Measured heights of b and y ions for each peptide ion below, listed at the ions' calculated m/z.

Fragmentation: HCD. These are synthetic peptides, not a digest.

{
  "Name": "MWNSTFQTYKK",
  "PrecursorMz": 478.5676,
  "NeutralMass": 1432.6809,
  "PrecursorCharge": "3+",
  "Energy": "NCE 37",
  "peak_mz": [147.1128,275.2078,318.1271,407.7265,432.1700,438.2711,458.2504,519.2020,539.3188,667.3774,814.4457,915.4935,1002.5255,1116.5684],
  "rel_int": [100,80,48,13,27,44,18,9,72,46,61,36,39,24],
  "annotation": ["y1","y2","b2","y6^2","b3","y3","y7^2","b4","y4","y5","y6","y7","y8","y9"]
}

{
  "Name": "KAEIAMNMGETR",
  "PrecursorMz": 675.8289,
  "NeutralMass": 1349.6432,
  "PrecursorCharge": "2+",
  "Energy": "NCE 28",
  "peak_mz": [175.1190,200.1394,276.1666,329.1819,405.2092,442.2660,462.2307,513.3031,593.2712,644.3436,707.3141,838.3546,889.4270,909.3917,1022.4758,1075.4911,1151.5183,1176.5387,1222.5554],
  "rel_int": [7,17,35,19,2,24,12,12,11,11,29,44,6,100,49,14,55,2,52],
  "annotation": ["y1","b2","y2","b3","y3","b4","y4","b5","y5","b6","y6","y7","b8","y8","y9","b10","y10","b11","y11"]
}

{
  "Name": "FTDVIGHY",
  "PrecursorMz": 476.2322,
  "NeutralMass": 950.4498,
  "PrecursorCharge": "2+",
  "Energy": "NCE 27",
  "peak_mz": [182.0812,249.1234,294.6606,319.1401,364.1503,376.1616,385.6952,402.6980,463.2187,489.2456,588.3140,703.3409,770.3832,804.3887],
  "rel_int": [2,32,1,20,17,32,2,2,5,36,21,100,1,48],
  "annotation": ["y1","b2","y5^2","y2","b3","y3","b7^2","y7^2","b4","y4","y5","y6","b7","y7"]
}

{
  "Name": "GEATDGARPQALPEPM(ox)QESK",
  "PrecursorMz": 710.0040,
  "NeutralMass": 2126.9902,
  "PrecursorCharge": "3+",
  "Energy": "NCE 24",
  "peak_mz": [147.1128,187.0713,234.1448,258.1085,359.1561,368.1707,474.1831,481.2184,492.2307,527.7493,531.2045,537.7604,573.2790,584.2913,602.2416,632.8177,685.8347,697.3389,735.3342,758.3428,763.8852,799.4037,827.9145,864.3768,885.4280,935.9518,961.4295,971.4704,983.4541,1054.4912,1074.5135,1145.5507,1167.5753],
  "rel_int": [3,55,4,27,15,6,6,79,5,38,1,7,1,43,3,2,7,5,29,9,10,7,40,3,56,54,100,47,1,14,2,2,22],
  "annotation": ["y1","b2","y2","b3","b4","y6^2","b5","y8^2","b10^2","b11^2","b6","y9^2","y10^2","b12^2","b7","b13^2","y12^2","b14^2","y6","b8","y13^2","y14^2","y15^2","y7","y16^2","y17^2","y8","y18^2","b10","b11","y9","y10","b12"]
}

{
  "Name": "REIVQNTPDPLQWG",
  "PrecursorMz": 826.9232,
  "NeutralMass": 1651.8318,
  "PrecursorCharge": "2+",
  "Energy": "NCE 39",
  "peak_mz": [262.1186,286.1510,390.1772,399.2350,421.2299,498.3035,600.3140,626.3621,740.4050,841.4526,938.5054,1053.5323,1263.6692,1391.7278],
  "rel_int": [15,8,2,8,7,20,2,17,17,20,4,100,11,8],
  "annotation": ["y2","b2","y3","b3","b7^2","b4","y5","b5","b6","b7","b8","b9","b11","b12"]
}

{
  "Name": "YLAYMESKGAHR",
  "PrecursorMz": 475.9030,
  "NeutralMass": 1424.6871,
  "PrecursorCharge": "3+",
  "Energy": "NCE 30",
  "peak_mz": [175.1190,277.1547,284.6693,312.1779,328.1854,348.1918,383.2150,392.7067,440.2365,458.2269,539.7585,557.7655,568.3314,575.2771,631.8192,655.3634,784.4060,915.4465,1078.5099],
  "rel_int": [9,14,1,3,5,4,2,5,21,27,30,1,8,100,25,21,19,18,2],
  "annotation": ["y1","b2","y5^2","y2","y6^2","b3","y3","y7^2","y4","y8^2","y9^2","b10^2","y5","y10^2","y11^2","y6","y7","y8","y9"]
}

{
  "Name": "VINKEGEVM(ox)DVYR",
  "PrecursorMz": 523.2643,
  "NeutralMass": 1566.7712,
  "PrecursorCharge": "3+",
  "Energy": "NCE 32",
  "peak_mz": [175.1190,213.1598,327.2027,338.1823,350.1602,385.7058,399.6944,437.2507,552.2776,584.3402,621.2952,641.3617,678.3167,699.3130,734.8586,770.4043,798.3815,869.4727,927.4241,984.4455,1113.4882],
  "rel_int": [34,44,6,38,11,3,9,54,86,4,45,6,100,62,29,28,20,8,5,51,45],
  "annotation": ["y1","b2","b3","y2","y5^2","b7^2","y6^2","y3","y4","b5","y10^2","b6","y11^2","y5","y12^2","b7","y6","b8","y7","y8","y9"]
}

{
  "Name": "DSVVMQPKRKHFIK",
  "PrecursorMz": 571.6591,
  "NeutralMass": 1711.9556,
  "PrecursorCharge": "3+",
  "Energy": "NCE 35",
  "peak_mz": [147.1128,203.0663,204.1363,260.1969,302.1347,401.2031,407.2653,414.7638,527.3376,544.3242,591.3669,656.8871,706.4214,755.9556,828.5203,1053.6680,1181.7266],
  "rel_int": [23,24,3,8,10,3,8,1,29,6,10,67,100,26,3,17,2],
  "annotation": ["y1","b2","y3^2","y2","b3","b4","y3","y6^2","y8^2","y4","y9^2","y10^2","y11^2","y12^2","y6","y8","y9"]
}